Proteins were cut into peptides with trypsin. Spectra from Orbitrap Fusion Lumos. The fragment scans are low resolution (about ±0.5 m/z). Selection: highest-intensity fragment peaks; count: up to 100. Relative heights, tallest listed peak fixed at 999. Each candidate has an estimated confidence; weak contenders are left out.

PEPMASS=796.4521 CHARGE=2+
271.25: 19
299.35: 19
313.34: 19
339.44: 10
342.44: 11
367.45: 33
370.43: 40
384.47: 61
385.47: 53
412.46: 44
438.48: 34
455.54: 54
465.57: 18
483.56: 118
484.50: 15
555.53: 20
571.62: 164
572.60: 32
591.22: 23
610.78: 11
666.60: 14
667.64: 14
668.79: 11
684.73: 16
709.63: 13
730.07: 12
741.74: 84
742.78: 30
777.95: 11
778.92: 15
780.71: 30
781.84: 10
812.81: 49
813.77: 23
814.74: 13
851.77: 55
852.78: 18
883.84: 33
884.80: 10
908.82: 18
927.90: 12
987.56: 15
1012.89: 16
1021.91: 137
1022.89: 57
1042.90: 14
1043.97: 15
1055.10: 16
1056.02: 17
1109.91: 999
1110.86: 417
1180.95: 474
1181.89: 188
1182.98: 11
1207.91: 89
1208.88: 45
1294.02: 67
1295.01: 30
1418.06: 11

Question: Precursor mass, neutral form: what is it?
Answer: 1590.890 Da. Working: subtract the proton mass 1.00728 from the m/z, then multiply by 2.

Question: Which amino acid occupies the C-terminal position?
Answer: R = arginine.

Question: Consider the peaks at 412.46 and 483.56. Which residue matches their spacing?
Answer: The interval measures 71.10 and matches alanine (A), residue mass 71.04.

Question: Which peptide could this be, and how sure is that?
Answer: VGAAIAPEAAGIWPLR
Match probability: 0.99

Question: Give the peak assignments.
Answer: y4 at 571.62, y5 at 684.73, y6 at 741.74, y7 at 812.81, y8 at 883.84, y10 at 1109.91, y10++ at 555.53, y11 at 1180.95, y11++ at 591.22, y12 at 1294.02, b5 at 412.46, b6 at 483.56, b8 at 709.63, b9 at 780.71, b10 at 851.77, b12 at 1021.91, b13 at 1207.91, y3-H2O at 367.45, a5 at 384.47, a6 at 455.54, b6 isotope at 484.50, y4 isotope at 572.60, y6 isotope at 742.78, b9 isotope at 781.84, y7 isotope at 813.77, b10 isotope at 852.78, y8 isotope at 884.80, b12 isotope at 1022.89, y10 isotope at 1110.86, y11 isotope at 1181.89, b13 isotope at 1208.88, y12 isotope at 1295.01

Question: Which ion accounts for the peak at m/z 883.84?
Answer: The peak at m/z 883.84 is the ion y8, which here means the last 8 residues (AAGIWPLR), charge 1+.

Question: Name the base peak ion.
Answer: m/z 1109.91 is y10: the last 10 residues (PEAAGIWPLR), charge 1+.